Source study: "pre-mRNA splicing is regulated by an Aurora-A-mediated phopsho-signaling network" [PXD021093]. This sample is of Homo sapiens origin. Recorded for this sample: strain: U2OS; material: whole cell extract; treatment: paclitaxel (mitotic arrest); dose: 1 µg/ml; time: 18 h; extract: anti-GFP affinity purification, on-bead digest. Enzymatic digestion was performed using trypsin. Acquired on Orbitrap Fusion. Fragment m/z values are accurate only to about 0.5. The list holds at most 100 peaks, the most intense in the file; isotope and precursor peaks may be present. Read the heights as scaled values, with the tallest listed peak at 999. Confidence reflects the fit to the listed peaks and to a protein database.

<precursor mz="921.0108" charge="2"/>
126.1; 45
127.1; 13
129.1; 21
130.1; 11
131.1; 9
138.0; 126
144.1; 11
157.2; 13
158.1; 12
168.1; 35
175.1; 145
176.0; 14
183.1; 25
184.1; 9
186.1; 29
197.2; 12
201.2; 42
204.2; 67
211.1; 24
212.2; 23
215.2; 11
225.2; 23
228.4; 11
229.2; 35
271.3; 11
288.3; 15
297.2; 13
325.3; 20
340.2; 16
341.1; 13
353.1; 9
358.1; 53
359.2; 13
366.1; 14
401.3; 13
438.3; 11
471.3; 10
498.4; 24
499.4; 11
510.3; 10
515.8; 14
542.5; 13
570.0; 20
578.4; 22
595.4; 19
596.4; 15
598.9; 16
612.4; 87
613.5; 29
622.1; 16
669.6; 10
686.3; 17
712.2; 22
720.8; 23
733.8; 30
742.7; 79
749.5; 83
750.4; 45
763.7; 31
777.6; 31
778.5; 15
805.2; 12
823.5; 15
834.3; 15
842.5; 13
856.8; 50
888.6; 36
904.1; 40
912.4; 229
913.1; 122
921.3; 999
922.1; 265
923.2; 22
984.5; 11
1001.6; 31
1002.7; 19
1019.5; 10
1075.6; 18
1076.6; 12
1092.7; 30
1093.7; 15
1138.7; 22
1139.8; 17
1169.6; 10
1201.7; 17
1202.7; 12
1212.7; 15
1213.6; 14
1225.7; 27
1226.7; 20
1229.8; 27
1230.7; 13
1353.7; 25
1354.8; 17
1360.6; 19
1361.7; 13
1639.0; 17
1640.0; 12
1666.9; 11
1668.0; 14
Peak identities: {"175.1": "y1 +R", "288.3": "y2 +L", "401.3": "y3 +I", "612.4": "y5 +PN", "749.5": "y6 +H", "578.4": "y9^2 +HLR", "622.1": "y10^2 +S", "742.7": "y12^2 +IQ", "229.2": "b2 +EV", "358.1": "b3 +E", "471.3": "b4 +I", "686.3": "b6 +QS", "823.5": "b7 +H", "1092.7": "b9 +LR", "1229.8": "b10 +H", "777.6": "b13^2 +PNI", "1666.9": "b14 +L", "157.2": "y1-H2O", "271.3": "y2-NH3", "498.4": "y4-NH3", "595.4": "y5-NH3", "888.6": "y7-NH3", "1001.6": "y8-NH3", "1138.7": "y9-NH3", "1225.7": "y10-NH3", "1353.7": "y11-NH3", "211.1": "b2-H2O", "340.2": "b3-H2O", "1075.6": "b9-NH3", "1212.7": "b10-NH3", "201.2": "a2", "1201.7": "a10", "1639.0": "a14", "912.4": "p-H2O^2", "359.2": "b3+i", "613.5": "y5+i", "750.4": "y6+i", "1002.7": "y8-NH3+i", "1076.6": "b9-NH3+i", "1093.7": "b9+i", "1139.8": "y9-NH3+i", "1213.6": "b10-NH3+i", "1226.7": "y10-NH3+i", "1230.7": "b10+i", "1354.8": "y11-NH3+i", "1668.0": "b14+i"}
Peptide call: EVEIQSHLRHPNILR
Estimated confidence: 99%
Mods: none
Molecular formula: C80H133N27O23
Monoisotopic mass: 1840.0068 Da
Intensity explained: 38%
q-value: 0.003
Protein: Aurora kinase A (AURKA, O14965)
Taxon: Homo sapiens
Order not fixed by the main ion series: E1-V2, L8-R9, P11-N12